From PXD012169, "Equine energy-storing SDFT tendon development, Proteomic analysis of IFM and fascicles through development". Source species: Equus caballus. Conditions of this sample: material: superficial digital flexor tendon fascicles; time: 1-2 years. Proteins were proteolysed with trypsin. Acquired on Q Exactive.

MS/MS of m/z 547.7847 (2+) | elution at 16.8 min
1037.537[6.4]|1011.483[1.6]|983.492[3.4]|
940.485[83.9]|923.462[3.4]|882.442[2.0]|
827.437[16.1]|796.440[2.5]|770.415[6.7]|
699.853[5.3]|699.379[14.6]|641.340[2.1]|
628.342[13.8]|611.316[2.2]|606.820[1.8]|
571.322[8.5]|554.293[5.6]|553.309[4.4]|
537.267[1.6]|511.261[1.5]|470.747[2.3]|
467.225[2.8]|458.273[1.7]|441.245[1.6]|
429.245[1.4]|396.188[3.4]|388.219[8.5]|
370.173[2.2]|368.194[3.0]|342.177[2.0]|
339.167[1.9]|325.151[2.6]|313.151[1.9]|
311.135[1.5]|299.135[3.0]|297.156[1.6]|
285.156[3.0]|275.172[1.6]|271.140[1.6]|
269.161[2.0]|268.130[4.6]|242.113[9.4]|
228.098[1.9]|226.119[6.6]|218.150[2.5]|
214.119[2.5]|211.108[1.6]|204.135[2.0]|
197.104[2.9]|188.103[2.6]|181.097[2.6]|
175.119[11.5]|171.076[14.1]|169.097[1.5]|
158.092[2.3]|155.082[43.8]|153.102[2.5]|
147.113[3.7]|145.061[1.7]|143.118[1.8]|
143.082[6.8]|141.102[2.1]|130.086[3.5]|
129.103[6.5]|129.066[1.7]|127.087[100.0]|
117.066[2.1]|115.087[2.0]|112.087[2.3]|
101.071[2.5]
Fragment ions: 175.119 y1 +R, 458.273 y4 +P[+15.9949]GL, 571.322 y5 +P[+15.9949], 628.342 y6 +G, 699.379 y7 +A, 770.415 y8 +A, 827.437 y9 +G, 940.485 y10 +P[+15.9949], 470.747 y10++, 1037.537 y11 +P, 155.082 b2 +GP, 268.130 b3 +P[+15.9949], 325.151 b4 +G, 396.188 b5 +A, 467.225 b6 +A, 158.092 y1-NH3, 441.245 y4-NH3, 554.293 y5-NH3, 611.316 y6-NH3, 923.462 y10-NH3, 127.087 a2, 297.156 a4, 368.194 a5, 101.071 int GA-CO, 115.087 int AA-CO, 129.066 int GA, 143.082 int AA, 171.076 int P[+15.9949]G, 211.108 int PP[+15.9949], 242.113 int P[+15.9949]GA, 313.151 int P[+15.9949]GAA, 339.167 int PP[+15.9949]GA, 370.173 int P[+15.9949]GAAG, 112.087 imm(R-NH3)
Peptide call: GPP[+15.9949]GAAGP[+15.9949]P[+15.9949]GLR (prob. 0.75)
Measured neutral mass: 1093.555 Da